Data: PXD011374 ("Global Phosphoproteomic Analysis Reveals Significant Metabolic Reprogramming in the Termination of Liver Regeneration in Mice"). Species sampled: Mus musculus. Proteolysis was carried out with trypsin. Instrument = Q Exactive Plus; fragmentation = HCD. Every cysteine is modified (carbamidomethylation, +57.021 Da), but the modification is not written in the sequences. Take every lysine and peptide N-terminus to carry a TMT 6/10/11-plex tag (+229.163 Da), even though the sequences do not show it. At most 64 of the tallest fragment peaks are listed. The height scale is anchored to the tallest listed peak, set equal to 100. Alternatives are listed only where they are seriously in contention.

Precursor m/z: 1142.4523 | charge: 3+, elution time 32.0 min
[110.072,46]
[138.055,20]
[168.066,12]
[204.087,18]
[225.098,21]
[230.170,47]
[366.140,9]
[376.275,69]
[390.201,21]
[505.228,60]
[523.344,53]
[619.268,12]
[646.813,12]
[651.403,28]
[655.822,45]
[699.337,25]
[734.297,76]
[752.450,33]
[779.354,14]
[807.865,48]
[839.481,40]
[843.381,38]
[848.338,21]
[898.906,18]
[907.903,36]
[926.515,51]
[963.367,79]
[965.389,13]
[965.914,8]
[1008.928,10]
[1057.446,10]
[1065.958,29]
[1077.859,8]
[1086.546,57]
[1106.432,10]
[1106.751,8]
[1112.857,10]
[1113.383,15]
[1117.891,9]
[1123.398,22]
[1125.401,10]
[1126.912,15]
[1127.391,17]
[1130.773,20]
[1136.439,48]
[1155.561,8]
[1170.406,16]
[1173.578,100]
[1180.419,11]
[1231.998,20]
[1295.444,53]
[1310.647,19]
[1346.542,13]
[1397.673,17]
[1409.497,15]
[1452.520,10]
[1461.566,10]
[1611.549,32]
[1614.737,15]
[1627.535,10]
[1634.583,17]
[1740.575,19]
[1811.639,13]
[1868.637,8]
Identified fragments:
376.275	y1 +K
523.344	y2 +F
651.403	y3 +Q
752.450	y4 +T
839.481	y5 +S
926.515	y6 +S
1086.546	y7 +C
1173.578	y8 +S
1310.647	y9 +H
655.822	y9^2
1397.673	y10 +S
699.337	y10^2
779.354	y11^2 +C
807.865	y12^2 +G
843.381	y13^2 +A
907.903	y14^2 +E
1008.928	y16^2 +SD
1065.958	y17^2 +N
1231.998	y20^2 +CGD
390.201	b1 +C
505.228	b2 +D
619.268	b3 +N
734.297	b4 +D
848.338	b5 +N
963.367	b6 +D
1123.398	b7 +C
1180.419	b8 +G
1295.444	b9 +D
1409.497	b10 +N
1611.549	b12 +SD
1811.639	b14 +EA
1868.637	b15 +G
1170.406	b19^2
1155.561	y8-H2O
646.813	y9-H2O^2
898.906	y14-H2O^2
1057.446	y17-NH3^2
1117.891	b18-H2O^2
1136.439	precursor-H2O^3
225.098	int(SH)
110.072	imm(H)
230.170	tag ion
Best hit: CDNDNDCGDNSDEAGCSHSCSSTQFK
ID confidence: secure, 99%
Precursor mass error: +0.4 ppm | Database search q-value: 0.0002 | Source protein: Prolow-density lipoprotein receptor-related protein 1 (Lrp1, Q91ZX7) | Position in protein: 997-1022 | Organism: Mus musculus | Measured neutral mass: 3424.335 Da | Residues whose order the peaks leave open: S11-D12